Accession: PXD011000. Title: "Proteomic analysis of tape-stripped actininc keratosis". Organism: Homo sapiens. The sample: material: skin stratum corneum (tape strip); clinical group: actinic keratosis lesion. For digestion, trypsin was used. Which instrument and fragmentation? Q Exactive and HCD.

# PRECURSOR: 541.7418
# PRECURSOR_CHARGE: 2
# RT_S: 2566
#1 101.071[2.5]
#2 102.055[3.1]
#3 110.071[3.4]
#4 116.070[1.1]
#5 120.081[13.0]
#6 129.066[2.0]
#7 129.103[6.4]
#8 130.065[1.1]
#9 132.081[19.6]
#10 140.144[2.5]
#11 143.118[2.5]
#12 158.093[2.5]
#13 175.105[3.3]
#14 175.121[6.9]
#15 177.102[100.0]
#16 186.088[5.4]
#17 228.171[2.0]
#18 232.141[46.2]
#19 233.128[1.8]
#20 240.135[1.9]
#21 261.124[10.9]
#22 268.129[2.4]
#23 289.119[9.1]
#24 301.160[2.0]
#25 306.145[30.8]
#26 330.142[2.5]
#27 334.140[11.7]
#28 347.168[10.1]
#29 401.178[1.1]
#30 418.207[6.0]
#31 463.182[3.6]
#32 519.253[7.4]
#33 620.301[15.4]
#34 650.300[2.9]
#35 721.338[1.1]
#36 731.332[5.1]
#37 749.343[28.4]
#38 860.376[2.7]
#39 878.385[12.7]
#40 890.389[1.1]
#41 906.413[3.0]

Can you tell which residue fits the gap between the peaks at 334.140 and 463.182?
The observed gap, 129.042, agrees with the residue mass of glutamate (E), 129.043.

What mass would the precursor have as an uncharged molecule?
The calculation (m/z − 1.00728) × 2 returns 1081.469 Da.

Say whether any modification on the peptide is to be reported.
Yes; carbamidomethylation on the N-terminus.

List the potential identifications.
[+57.0215]-FEETTADGR (confidence 0.90)

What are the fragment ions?
immonium E	102.055
immonium F	120.081
y1-NH3	158.093
y1	175.121
a1	177.102
y2	232.141
a2	306.145
y3-NH3	330.142
b2	334.140
y3	347.168
y4-NH3	401.178
y4	418.207
b3	463.182
y5	519.253
y6	620.301
y7-H2O	731.332
y7	749.343
y8-H2O	860.376
y8	878.385

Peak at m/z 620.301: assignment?
Assignment for m/z 620.301: y6, i.e. the last 6 residues (TTADGR), charge 1+.

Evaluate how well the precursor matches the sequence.
Using the theoretical m/z of 541.7411, one obtains an error of +1.3 ppm.

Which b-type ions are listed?
b2 and b3.

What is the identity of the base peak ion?
m/z 177.102, ion a1, the first residue (F), charge 1+, minus CO.